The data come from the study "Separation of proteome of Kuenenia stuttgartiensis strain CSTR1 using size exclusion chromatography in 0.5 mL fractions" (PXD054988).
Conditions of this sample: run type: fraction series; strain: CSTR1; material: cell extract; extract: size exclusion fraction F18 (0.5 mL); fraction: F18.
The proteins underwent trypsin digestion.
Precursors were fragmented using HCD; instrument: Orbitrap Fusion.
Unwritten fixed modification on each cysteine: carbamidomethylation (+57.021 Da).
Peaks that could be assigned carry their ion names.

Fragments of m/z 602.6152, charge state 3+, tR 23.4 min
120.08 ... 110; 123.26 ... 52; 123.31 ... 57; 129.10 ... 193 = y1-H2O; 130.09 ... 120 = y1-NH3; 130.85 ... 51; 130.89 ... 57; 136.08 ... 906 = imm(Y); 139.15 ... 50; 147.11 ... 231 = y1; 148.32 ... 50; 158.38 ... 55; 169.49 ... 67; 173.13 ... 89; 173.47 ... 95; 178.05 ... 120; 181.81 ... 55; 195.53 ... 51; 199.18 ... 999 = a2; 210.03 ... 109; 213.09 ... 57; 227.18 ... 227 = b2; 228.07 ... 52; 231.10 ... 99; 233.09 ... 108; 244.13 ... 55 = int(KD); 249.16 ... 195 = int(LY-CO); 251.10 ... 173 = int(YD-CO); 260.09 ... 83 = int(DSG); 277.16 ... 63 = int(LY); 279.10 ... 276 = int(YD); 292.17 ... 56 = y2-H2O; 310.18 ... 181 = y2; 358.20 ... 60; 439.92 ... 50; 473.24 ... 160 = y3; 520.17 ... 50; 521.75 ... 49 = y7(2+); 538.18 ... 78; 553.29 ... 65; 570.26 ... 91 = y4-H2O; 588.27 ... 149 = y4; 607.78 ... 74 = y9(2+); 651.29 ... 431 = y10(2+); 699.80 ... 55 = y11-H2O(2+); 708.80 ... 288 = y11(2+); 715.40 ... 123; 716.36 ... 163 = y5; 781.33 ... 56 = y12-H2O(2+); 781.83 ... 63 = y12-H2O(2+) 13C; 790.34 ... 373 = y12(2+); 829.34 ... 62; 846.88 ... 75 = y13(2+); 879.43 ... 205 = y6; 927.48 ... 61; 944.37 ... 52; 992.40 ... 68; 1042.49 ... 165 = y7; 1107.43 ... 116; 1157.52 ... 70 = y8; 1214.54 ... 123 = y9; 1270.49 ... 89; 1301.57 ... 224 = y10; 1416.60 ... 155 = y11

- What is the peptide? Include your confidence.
  LLYDSGDYYKDYYK (99%)

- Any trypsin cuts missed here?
  The chain stayed uncut after K10, which makes 1.